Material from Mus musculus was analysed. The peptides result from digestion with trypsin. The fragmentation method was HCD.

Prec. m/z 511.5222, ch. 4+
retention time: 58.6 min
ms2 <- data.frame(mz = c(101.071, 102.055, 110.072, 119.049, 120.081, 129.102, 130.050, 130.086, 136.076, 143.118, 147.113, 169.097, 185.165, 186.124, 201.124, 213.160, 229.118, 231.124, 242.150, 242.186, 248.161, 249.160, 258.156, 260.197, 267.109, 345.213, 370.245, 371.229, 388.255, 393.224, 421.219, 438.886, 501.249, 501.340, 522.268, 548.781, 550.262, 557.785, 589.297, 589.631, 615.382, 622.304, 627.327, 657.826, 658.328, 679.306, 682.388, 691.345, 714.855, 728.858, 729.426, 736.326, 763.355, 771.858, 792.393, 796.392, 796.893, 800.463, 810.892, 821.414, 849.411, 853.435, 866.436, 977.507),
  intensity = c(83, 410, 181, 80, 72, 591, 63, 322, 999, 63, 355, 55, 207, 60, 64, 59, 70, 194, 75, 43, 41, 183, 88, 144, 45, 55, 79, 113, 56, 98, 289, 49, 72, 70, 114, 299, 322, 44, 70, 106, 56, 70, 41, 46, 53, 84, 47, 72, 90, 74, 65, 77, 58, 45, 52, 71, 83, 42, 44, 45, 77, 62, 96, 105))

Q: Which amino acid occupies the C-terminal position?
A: Lysine, i.e. K.

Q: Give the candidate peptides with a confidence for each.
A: RTYEEGLKHEANNLQLK
Chance of being right: 99%

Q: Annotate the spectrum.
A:
101.071: imm. Q
102.055: imm. E
110.072: imm. H
129.102: y1-H2O
130.086: y1-NH3
136.076: imm. Y
147.113: y1
242.150: int(LQ)
242.186: y2-H2O
258.156: b2
260.197: y2
267.109: int(HE)
370.245: y3-H2O
371.229: y3-NH3
388.255: y3
393.224: a3
421.219: b3
438.886: b11³⁺
501.340: y4
522.268: a4
548.781: b9-H2O²⁺
550.262: b4
557.785: b9²⁺
615.382: y5
622.304: b10²⁺
657.826: b11²⁺
658.328: b11²⁺ 13C
679.306: b5
729.426: y6
736.326: b6
763.355: b13-NH3²⁺
800.463: y7
821.414: a7
849.411: b7
977.507: b8

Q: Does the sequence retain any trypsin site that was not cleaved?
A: Cleavage was missed after R1 and K8, for a total of 2.